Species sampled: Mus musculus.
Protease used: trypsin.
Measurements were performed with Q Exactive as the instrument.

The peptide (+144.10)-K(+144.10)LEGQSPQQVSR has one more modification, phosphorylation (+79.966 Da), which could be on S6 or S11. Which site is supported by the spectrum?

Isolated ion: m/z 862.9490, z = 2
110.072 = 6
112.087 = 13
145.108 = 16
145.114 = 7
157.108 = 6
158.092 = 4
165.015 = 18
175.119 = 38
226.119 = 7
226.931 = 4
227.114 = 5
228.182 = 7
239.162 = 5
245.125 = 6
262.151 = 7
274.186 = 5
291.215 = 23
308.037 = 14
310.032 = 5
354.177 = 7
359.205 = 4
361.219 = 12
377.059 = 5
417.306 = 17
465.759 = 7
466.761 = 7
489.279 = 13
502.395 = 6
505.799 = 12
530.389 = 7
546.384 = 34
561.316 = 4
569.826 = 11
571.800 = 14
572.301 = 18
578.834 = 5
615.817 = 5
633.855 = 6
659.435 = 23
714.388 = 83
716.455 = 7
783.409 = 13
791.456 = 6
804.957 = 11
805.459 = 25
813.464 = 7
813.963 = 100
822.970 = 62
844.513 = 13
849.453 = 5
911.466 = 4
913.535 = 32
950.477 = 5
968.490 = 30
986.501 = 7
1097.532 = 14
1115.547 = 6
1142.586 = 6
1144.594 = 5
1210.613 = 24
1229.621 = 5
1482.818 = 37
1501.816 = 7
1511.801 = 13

Agreement with y3 at 361.219, y4 at 489.279 and y6 at 714.388 is found for S6 but not for S11. (+144.10)-K(+144.10)LEGQS(+79.97)PQQVSR, modified at S6.

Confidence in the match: 99%
Peak annotations:
parent-H3PO4++: 813.963
y6: 714.388
y1: 175.119
b6-H3PO4: 913.535
y9-H3PO4: 968.490
y11-H3PO4: 1210.613
b3: 659.435
b1: 417.306
whole tag: 145.108
y10-H3PO4: 1097.532
b5: 844.513
y7-H3PO4: 783.409
y4: 489.279
immonium R-NH3: 112.087
b7-H3PO4++: 505.799
y3: 361.219
b8-H3PO4++: 569.826
y2: 262.151
PQ internal: 226.119
b4: 716.455
PQQ internal: 354.177
b2: 530.389
y2-NH3: 245.125
a2: 502.395
y1-H2O: 157.108
b9-H3PO4++: 633.855
y8-H3PO4: 911.466
y1-NH3: 158.092